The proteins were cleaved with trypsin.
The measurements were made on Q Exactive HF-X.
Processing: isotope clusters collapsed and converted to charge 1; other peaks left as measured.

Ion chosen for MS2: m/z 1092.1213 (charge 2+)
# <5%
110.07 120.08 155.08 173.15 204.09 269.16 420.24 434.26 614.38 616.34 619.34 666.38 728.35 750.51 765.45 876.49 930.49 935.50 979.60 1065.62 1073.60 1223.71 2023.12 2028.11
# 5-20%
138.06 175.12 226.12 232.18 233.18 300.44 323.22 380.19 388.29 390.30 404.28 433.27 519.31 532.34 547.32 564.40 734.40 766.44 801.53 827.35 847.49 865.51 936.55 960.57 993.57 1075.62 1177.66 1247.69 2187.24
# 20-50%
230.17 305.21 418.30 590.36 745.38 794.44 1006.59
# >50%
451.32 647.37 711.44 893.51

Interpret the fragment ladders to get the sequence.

At charge 2+, a precursor m/z of 1092.1213 gives a neutral mass of 2182.228 Da.

y ladder, starting at 19.018 for water plus a proton, read from the C-terminus:
y1 451.32: +432.30 = K(+304.21)
y2 614.38: +163.06 = Y
y3 711.44: +97.06 = P
y5 936.55: +225.11 = a gap that could be P + Q
y6 993.57: +57.02 = G
y8 1177.66: +184.09 = a gap that could be P + S
Last y ion to MH+: 1005.58 = a gap, left open

Beginning at a proton (1.007), read the b ions from the N-terminus:
b1 418.30: +417.29 = L/I with the terminal +304.21
b2 532.34: +114.04 = N
b3 647.37: +115.03 = D
b4 794.44: +147.07 = F
b5 893.51: +99.07 = V
b6 1006.59: +113.08 = L/I
b(n) 1247.69: +241.10 = a gap, left open

Partial sequence: [+304.2071]-LNDFVL[184.09 Da]G[225.11 Da]PYK[+304.2071]. Read L as L or I.

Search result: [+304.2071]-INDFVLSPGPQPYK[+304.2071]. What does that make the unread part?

Gap 184.09 -> SP (184.085)
Gap 225.11 -> PQ (225.111)
Peptide mass: 2182.228 Da (calculated).

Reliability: 0.99
Ions assigned:
451.32,y(1)+
614.38,y(2)+
711.44,y(3)+
936.55,y(5)+
993.57,y(6)+
1177.66,y(8)+
418.30,b(1)+
532.34,b(2)+
647.37,b(3)+
794.44,b(4)+
893.51,b(5)+
1006.59,b(6)+
1247.69,b(9)+
1073.60,y(7)-NH3+
876.49,b(5)-NH3+
1075.62,b(7)-H2O+
390.30,a(1)+
766.44,a(4)+
865.51,a(5)+
155.08,int(PG)
226.12,int(PQ)
380.19,int(PGPQ)
120.08,immonium F
305.21,whole tag